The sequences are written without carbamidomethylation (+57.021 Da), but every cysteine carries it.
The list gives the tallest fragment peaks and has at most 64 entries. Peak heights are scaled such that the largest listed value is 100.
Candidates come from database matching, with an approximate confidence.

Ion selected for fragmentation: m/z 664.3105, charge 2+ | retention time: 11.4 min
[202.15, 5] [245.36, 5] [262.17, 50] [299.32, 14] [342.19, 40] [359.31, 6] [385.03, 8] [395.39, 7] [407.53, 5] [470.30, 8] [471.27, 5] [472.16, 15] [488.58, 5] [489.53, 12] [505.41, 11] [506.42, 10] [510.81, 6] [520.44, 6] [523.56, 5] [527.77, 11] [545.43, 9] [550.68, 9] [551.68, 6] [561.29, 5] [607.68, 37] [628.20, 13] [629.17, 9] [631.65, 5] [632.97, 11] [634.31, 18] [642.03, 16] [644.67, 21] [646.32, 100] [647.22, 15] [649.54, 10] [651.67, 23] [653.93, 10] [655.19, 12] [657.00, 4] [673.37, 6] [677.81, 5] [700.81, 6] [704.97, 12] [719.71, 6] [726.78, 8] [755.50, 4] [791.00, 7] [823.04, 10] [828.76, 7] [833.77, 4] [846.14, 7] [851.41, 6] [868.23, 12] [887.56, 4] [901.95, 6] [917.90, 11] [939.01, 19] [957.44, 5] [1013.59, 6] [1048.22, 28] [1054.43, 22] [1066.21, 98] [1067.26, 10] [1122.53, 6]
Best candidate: ICDAYAEKDSR, good, 90%
Formula: C54H86N16O21S
Theoretical neutral mass: 1326.5874 Da
Precursor mass error: +14.3 ppm
Explained intensity: 38%
Bonds covered: 7 of 10
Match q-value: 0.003
Source protein: Glycosyl transferase family 2 (C8U37_102138, A0A2T5IQD1)
Neutral mass: 1326.606 Da
Order not fixed by the main ion series: Y5-A6, K8-D9, S10-R11
Identified fragments: 1066.21 is b9, 262.17 is y2, 607.68 is y10 2+, 1048.22 is b9-H2O, 1054.43 is y9, 634.31 is y5, 655.19 is parent-H2O 2+, 868.23 is y7, 505.41 is y4, 527.77 is y9 2+, 1067.26 is b9 isotope, 823.04 is b7, 470.30 is y8 2+, 851.41 is y7-NH3

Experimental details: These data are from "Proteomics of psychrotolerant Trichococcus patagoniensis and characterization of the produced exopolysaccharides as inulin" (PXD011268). Species of origin: Trichococcus patagoniensis. Cells lysed by French press; 40 µg protein run briefly on SDS gel, Coomassie stained, reduced and carbamidomethylated, cut into 4 slices, in-gel trypsin digestion; nanoLC–LTQ-Orbitrap XL MS/MS. Sample conditions: strain: DSM 18806T; material: cells; treatment: growth at 30 °C; extract: French press lysate, in-gel tryptic digest; fraction: gel slice c. The digesting enzyme was trypsin. Fragmentation by CID. Fragment tolerance: 0.5 m/z.